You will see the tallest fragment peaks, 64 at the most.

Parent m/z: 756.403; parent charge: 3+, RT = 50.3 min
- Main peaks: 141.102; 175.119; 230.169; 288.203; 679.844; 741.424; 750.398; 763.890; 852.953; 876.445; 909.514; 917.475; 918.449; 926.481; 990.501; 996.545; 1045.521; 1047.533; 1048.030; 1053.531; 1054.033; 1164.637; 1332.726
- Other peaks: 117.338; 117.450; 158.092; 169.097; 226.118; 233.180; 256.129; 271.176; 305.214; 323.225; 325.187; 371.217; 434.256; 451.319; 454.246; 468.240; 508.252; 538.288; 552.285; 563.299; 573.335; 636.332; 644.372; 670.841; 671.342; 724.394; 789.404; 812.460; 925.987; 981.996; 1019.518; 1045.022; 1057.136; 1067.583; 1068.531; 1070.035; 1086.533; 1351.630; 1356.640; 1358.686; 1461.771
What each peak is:
y(1)	175.119
y(2)	288.203
y(5)	573.335
y(6)	644.372
y(7)	741.424
y(7)^2	371.217
y(8)	812.460
y(9)	909.514
y(10)	996.545
y(11)	1067.583
y(12)	1164.637
y(14)	1332.726
y(15)	1461.771
y(17)^2	852.953
y(18)^2	917.475
b(1)	434.256
b(2)	563.299
b(5)^2	468.240
b(7)^2	552.285
b(9)^2	636.332
b(10)	1358.686
b(10)^2	679.844
b(12)^2	763.890
b(15)^2	876.445
b(16)^2	925.987
b(17)^2	990.501
y(1)-NH3	158.092
y(2)-NH3	271.176
y(7)-NH3	724.394
b(4)-NH3	789.404
b(5)-NH3	918.449
b(6)-NH3^2	508.252
b(7)-NH3	1086.533
b(10)-H2O^2	670.841
b(17)-NH3^2	981.996
parent-H2O^3	750.398
internal PA-CO	141.102
internal PA	169.097
internal PAG	226.118
internal PAS	256.129
internal PAGV	325.187
intact tag	305.214
b(10)-H2O^2+i	671.342
b(16)^2+i	926.481
Best candidate: (+304.21)-EESREPAPASPAPAGVEIR
ID confidence: almost certain
Mods: a TMTpro tag on the N-terminus | Molecular formula: C91[13C]7H160N26[15N]2O33 | Calculated mass: 2266.1878 Da | Intensity explained: 70% | Source protein: Isoform LCRMP-4 of Dihydropyrimidinase-related protein 3 (DPYSL3, Q14195-2) | Protein positions: 93-111 | Neutral mass: 2266.187 Da | Stretches of unproven order: S3-R4, P6-A7

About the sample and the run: Organism(s): Homo sapiens. Digestion enzyme: trypsin. Spectra were acquired by HCD fragmentation; the instrument was Orbitrap Exploris 480.